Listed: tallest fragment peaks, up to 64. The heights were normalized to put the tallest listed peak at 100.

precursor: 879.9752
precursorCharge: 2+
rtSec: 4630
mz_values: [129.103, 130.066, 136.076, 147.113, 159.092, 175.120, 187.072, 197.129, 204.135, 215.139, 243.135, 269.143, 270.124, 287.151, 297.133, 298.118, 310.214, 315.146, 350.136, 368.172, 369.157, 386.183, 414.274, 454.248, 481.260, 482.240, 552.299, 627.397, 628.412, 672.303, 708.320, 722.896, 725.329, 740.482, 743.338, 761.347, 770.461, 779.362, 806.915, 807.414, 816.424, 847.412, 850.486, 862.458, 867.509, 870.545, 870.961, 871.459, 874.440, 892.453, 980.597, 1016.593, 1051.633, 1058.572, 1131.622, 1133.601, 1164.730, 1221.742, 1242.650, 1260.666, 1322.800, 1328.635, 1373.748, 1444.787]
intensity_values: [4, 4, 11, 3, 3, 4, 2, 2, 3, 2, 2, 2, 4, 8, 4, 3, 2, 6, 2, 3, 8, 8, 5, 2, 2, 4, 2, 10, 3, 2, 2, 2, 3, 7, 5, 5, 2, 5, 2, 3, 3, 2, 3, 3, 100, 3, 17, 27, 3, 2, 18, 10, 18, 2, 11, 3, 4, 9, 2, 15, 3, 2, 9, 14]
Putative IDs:
  QWALEDFEIGRPLGK, 0.90
Mods: none | Chemical formula: C81H123N21O23 | Error: +14.6 ppm | Bond coverage: 10 of 14 | Protein's organism: Homo sapiens | Observed mass: 1757.936 Da
Labelled peaks: 147.113 y(1) | 204.135 y(2) | 414.274 y(4) | 627.397 y(6) | 740.482 y(7) | 1016.593 y(9) | 1131.622 y(10) | 1260.666 y(11) | 1373.748 y(12) | 1444.787 y(13) | 722.896 y(13)^2 | 315.146 b(2) | 386.183 b(3) | 743.338 b(6) | 806.915 b(14)^2 | 129.103 y(1)-H2O | 1242.650 y(11)-H2O | 297.133 b(2)-H2O | 298.118 b(2)-NH3 | 368.172 b(3)-H2O | 369.157 b(3)-NH3 | 481.260 b(4)-H2O | 482.240 b(4)-NH3 | 725.329 b(6)-H2O | 1328.635 b(11)-NH3 | 287.151 a(2) | 870.961 prec-H2O^2 | 871.459 prec-NH3^2 | 215.139 int. LE-CO | 243.135 int. LE | 159.092 W immonium | 807.414 b(14)^2 M+1

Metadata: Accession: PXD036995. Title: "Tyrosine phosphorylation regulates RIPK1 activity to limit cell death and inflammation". Sample source (organism): Homo sapiens. Sample conditions: strain: HEK293T; material: cells; genotype: overexpression of Flag-tagged human RIPK1; treatment: anti-Flag pull-down of Flag-RIPK1; extract: anti-Flag immunoprecipitate, in-gel tryptic digest. Proteins were cut into peptides with trypsin. Acquired on Orbitrap Fusion with HCD.